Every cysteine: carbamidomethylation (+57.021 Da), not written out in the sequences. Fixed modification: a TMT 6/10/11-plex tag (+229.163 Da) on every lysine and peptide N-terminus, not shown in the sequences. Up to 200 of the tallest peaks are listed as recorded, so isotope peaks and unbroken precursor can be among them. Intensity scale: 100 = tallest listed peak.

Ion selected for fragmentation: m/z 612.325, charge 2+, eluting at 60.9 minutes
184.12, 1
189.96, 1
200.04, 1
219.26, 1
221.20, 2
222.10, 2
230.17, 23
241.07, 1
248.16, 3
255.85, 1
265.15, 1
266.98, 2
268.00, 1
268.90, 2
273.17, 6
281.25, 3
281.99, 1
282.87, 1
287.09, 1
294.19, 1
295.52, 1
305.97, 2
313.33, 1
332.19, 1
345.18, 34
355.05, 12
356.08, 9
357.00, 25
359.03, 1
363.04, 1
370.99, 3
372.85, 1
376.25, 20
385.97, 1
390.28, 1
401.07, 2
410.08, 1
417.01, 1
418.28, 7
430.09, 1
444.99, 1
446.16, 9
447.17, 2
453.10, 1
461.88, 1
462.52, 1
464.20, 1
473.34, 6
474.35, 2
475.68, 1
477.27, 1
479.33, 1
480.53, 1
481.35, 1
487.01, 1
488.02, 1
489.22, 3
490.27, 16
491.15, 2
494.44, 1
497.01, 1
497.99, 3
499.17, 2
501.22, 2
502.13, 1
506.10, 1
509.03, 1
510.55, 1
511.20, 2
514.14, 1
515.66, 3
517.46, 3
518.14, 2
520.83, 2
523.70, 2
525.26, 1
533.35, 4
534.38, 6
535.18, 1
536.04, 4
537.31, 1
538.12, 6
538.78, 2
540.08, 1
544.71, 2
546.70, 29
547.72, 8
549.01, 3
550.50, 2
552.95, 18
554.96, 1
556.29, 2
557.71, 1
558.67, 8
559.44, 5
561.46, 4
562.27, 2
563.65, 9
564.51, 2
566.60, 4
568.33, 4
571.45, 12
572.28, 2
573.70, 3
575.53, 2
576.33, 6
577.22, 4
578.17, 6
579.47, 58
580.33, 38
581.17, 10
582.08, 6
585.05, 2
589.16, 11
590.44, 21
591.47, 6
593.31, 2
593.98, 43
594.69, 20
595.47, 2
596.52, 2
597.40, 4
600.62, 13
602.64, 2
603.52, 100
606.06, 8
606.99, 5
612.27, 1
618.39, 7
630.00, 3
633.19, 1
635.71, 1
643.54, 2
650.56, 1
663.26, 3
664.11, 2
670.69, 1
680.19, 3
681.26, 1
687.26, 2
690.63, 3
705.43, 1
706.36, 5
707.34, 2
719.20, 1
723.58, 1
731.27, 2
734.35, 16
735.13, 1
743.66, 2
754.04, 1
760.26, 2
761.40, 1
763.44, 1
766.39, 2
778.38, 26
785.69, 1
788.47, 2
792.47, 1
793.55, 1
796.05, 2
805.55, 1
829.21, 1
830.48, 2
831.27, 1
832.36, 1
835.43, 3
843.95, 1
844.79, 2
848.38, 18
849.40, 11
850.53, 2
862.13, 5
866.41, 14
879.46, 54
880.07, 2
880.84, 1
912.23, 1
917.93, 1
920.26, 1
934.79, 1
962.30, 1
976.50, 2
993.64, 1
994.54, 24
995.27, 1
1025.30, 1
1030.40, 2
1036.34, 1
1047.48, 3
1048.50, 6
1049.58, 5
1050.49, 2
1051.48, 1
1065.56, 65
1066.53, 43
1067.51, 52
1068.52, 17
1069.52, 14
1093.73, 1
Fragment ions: y1 (376.25), y2 (490.27), y3 (561.46), y4 (618.39), y5 (778.38), y6 (879.46), b1 (345.18), b2 (446.16), b4 (663.26), b5 (734.35), b6 (848.38), y2-NH3 (473.34), a2 (418.28), a3 (578.17), a5 (706.36), p-H2O(2+) (603.52), b2 iso1 (447.17), y2-NH3 iso1 (474.35), y2 iso1 (491.15), y3 iso1 (562.27), b6 iso1 (849.40)
Peptide matches:
1. DTCGANK (99%)
Chemical formula: C44[13C]8H88N12[15N]2O17S | Cleavages seen: 6 of 6 | Taxon: Rattus norvegicus | Order not fixed by the main ion series: none

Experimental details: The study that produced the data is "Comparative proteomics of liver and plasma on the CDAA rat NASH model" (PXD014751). The sample was obtained from Rattus norvegicus. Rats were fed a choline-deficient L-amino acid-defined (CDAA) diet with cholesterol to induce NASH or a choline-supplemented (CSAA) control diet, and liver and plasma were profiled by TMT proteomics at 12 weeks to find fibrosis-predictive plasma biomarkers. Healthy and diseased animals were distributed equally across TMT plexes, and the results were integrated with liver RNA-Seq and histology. Sample conditions: strain: Han Wistar (RjHan:WI); time: 12 weeks on diet; diet: CDAA and CSAA animals mixed in one TMT plex. Digest: trypsin. For these measurements the instrument was Orbitrap Fusion Lumos and fragmentation was done by CID. The fragment scans are low resolution (about ±0.5 m/z).